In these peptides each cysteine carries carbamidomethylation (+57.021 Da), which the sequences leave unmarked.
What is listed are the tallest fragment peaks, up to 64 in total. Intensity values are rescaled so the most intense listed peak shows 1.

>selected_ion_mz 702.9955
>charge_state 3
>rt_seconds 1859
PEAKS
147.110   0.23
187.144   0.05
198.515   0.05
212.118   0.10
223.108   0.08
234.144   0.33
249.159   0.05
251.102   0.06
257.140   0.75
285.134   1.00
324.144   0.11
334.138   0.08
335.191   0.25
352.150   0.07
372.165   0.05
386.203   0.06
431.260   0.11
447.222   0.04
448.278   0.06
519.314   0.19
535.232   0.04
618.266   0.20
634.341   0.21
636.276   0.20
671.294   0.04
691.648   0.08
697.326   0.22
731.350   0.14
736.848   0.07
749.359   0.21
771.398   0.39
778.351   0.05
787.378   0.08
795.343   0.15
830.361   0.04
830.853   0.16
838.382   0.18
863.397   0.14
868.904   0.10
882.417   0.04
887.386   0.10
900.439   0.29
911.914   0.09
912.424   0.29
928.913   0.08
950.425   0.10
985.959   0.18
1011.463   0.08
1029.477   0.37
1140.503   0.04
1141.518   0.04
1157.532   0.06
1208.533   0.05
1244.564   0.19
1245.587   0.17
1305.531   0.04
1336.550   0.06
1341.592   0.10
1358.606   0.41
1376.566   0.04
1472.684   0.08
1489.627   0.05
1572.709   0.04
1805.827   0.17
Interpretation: HFSYTLNSQEEHDALTSK
Chance of being right: 0.99
Close rivals: -
PTMs: none
Chemical formula: C91H135N25O33
Calculated monoisotopic mass: 2105.9654 Da
Error: -0.4 ppm
Intensity explained: 72%
Bonds covered: 15 of 17
Protein match: S-adenosylmethionine-dependent methyltransferase-like protein (SMACR_01917, A0A8S8ZDW9)
Protein positions: 232-249
Organism: Sordaria macrospora
Fragment matches: {"223.108": "internal SY-CO", "234.144": "y2", "251.102": "internal SY", "257.140": "a2", "285.134": "b2", "334.138": "internal SYT-H2O", "335.191": "y3", "352.150": "internal SYT", "372.165": "b3", "386.203": "y7^2", "448.278": "y4", "519.314": "y5", "535.232": "b4", "618.266": "b5-H2O", "634.341": "y6", "636.276": "b5", "671.294": "y12-NH3^2", "697.326": "parent-NH3^3", "731.350": "b6-H2O", "749.359": "b6", "771.398": "y7", "778.351": "y14-NH3^2", "830.361": "b14^2", "863.397": "b7", "882.417": "y8-H2O", "900.439": "y8", "911.914": "y16^2", "928.913": "b16-NH3^2", "950.425": "b8", "1011.463": "y9-H2O", "1029.477": "y9", "1140.503": "y10-NH3", "1157.532": "y10", "1244.564": "y11", "1341.592": "y12-NH3", "1358.606": "y12", "1805.827": "y16-NH3"}

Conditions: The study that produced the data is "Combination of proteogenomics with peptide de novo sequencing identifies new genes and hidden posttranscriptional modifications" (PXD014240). Species of origin: Sordaria macrospora. Sample conditions: strain: R19027 (wild type); genotype: wild type; genome: PRJNA391581; material: mycelium; time: 7 days; medium: BMM liquid medium; method: trypsin digestion, pH 8. enzyme=trypsin.